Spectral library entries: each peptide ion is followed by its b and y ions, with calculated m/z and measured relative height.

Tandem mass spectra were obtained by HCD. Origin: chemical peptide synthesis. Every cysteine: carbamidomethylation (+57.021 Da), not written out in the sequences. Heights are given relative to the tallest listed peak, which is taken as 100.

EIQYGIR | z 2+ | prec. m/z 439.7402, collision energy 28
	175.119[20.0] (y1)
	243.134[6.0] (b2)
	254.648[2.0] (y4 2+)
	288.203[7.0] (y2)
	318.677[5.0] (y5 2+)
	345.224[71.0] (y3)
	371.193[3.0] (b3)
	375.219[2.0] (y6 2+)
	508.288[100.0] (y4)
	636.346[85.0] (y5)
	749.430[2.0] (y6)

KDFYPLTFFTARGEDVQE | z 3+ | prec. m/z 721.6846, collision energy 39
	148.060[100.0] (y1)
	244.129[48.0] (b2)
	276.119[15.0] (y2)
	326.160[3.0] (b5 2+)
	391.198[22.0] (b3)
	554.261[52.0] (b4)
	651.314[9.0] (b5)
	764.398[12.0] (b6)
	837.420[4.0] (b14 2+)
	865.445[9.0] (b7)
	894.933[15.0] (b15 2+)
	903.417[6.0] (y8)
	1004.464[16.0] (y9)
	1012.514[4.0] (b8)
	1151.533[9.0] (y10)
	1399.649[4.0] (y12)

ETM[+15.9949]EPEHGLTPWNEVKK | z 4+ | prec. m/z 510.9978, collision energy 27
	147.113[7.0] (y1)
	231.098[2.0] (b2)
	275.208[3.0] (y2)
	309.184[5.0] (y5 2+)
	374.276[7.0] (y3)
	436.907[5.0] (y11 3+)
	450.751[27.0] (y7 2+)
	479.921[1.0] (y12 3+)
	501.274[8.0] (y8 2+)
	503.319[10.0] (y4)
	512.272[100.0] (y13 3+)
	555.286[8.0] (y14 3+)
	586.327[6.0] (y10 2+)
	604.298[17.0] (y15 3+)
	617.362[23.0] (y5)
	637.980[4.0] (y16 3+)
	654.857[8.0] (y11 2+)
	719.378[1.0] (y12 2+)
	767.904[7.0] (y13 2+)
	803.441[4.0] (y6)
	832.426[1.0] (y14 2+)
	900.494[12.0] (y7)
	1001.541[2.0] (y8)

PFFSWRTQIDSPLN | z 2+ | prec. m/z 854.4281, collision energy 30
	133.061[18.0] (y1)
	245.128[62.0] (b2)
	246.145[13.0] (y2)
	343.198[100.0] (y3)
	392.197[17.0] (b3)
	430.230[27.0] (y4)
	479.229[9.0] (b4)
	525.761[14.0] (b8 2+)
	582.303[7.0] (b9 2+)
	639.817[21.0] (b10 2+)
	658.341[5.0] (y6)
	665.308[5.0] (b5)
	683.333[33.0] (b11 2+)
	731.859[29.0] (b12 2+)
	732.367[15.0] (y12 2+)
	788.401[8.0] (b13 2+)
	821.409[15.0] (b6)
	887.447[8.0] (y8)
	1043.548[9.0] (y9)
	1050.516[24.0] (b8)
	1163.600[23.0] (b9)
	1229.627[7.0] (y10)
	1278.627[69.0] (b10)
	1316.659[13.0] (y11)
	1365.659[72.0] (b11)
	1463.728[19.0] (y12)
	1575.795[5.0] (b13)